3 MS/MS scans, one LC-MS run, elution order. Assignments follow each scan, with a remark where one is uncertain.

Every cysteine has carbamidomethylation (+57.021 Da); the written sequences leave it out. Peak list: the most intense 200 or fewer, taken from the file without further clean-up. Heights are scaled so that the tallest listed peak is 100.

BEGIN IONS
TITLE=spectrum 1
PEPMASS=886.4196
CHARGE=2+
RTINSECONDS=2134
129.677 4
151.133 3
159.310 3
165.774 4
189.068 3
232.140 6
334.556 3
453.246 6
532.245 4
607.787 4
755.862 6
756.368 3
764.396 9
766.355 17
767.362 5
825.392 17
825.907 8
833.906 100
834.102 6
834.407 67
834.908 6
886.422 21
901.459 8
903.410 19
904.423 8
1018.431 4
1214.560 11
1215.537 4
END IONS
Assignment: no confident match

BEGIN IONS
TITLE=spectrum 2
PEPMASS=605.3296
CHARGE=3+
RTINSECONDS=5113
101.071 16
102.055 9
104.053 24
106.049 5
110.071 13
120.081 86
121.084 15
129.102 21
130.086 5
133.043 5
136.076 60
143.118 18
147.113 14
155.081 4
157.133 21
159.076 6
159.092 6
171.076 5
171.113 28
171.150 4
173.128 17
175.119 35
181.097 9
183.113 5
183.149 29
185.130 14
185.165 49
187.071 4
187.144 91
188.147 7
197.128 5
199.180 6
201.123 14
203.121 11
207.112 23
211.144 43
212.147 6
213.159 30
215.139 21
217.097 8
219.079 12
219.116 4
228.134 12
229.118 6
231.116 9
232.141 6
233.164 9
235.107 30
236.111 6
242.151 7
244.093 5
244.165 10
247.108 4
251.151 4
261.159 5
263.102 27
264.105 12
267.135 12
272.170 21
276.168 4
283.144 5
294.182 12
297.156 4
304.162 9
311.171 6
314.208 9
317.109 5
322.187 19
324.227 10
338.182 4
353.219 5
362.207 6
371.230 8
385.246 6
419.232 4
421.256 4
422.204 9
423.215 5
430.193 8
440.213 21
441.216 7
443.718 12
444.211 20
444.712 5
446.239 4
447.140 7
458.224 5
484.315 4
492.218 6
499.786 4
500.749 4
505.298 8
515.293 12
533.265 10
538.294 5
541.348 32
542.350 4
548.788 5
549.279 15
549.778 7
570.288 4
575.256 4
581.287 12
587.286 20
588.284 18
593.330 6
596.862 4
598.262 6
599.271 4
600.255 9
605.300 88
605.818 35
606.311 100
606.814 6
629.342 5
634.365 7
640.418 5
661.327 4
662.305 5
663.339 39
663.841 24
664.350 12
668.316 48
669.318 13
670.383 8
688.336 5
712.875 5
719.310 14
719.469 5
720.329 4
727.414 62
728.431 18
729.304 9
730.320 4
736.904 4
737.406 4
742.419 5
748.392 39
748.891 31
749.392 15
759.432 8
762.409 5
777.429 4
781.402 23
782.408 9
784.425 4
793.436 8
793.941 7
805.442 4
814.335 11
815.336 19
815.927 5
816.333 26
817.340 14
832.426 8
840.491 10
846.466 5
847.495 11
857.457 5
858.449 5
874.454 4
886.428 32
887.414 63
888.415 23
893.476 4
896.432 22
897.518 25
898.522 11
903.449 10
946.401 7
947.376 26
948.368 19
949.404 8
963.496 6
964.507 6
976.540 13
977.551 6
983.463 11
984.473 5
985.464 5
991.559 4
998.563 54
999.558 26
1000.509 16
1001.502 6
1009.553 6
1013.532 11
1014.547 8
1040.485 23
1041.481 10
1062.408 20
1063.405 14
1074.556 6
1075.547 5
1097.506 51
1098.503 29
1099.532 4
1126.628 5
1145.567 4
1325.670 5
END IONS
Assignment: not identified
Some peaks fit a peptide that may have been co-isolated: LGGSDLSCVFR, 2+, precursor 605.80. Ions: b2 171.113, y1 175.119, b3 228.134, y2 322.187, y3 421.256, b5 430.193, y4 581.287, y5 668.316, y6 781.402, y7 896.432, y8 983.463, y9 1040.485, y10 1097.506

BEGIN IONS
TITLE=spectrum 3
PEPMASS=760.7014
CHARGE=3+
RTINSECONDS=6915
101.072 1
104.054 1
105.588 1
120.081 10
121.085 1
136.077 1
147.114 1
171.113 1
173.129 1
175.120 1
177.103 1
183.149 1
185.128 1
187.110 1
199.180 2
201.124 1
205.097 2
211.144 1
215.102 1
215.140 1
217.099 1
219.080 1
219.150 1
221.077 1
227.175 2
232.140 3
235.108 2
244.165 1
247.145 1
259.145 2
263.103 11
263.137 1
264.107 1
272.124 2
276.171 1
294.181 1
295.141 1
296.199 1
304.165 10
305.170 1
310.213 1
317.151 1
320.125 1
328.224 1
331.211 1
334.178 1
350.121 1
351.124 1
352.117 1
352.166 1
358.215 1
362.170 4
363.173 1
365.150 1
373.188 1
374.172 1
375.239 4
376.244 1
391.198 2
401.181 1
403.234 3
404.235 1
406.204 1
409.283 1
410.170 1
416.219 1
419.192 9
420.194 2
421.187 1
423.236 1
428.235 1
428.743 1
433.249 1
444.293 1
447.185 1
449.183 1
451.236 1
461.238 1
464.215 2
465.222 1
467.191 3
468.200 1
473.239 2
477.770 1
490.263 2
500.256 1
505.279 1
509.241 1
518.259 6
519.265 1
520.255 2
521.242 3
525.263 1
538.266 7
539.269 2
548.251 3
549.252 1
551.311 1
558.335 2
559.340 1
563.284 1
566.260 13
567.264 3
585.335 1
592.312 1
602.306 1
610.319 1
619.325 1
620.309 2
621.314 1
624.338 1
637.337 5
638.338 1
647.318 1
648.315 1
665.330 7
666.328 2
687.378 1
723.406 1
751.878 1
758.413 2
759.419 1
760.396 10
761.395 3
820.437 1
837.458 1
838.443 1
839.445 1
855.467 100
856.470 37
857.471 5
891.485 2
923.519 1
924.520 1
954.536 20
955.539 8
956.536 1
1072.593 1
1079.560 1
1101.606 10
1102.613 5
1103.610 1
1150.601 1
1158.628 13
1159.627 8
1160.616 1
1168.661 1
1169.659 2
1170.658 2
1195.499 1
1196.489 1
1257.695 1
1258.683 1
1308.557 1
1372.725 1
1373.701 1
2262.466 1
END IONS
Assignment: no confident match
Some peaks fit a peptide that may have been co-isolated: FDVGFVPAENLVGR, 2+, precursor 760.40. Ions: y1 175.120, y2 232.140, b2 263.103, y3 331.211, b3 362.170, b4 419.192, y4 444.293, y5 558.335, b5 566.260, b6 665.330, y6 687.378, y7 758.413, y8 855.467, y9 954.536, y10 1101.606, y11 1158.628, y12 1257.695, y13 1372.725

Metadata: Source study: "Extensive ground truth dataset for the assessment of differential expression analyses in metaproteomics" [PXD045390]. Proteolysis was carried out with trypsin. Setup: Orbitrap Exploris 480, HCD.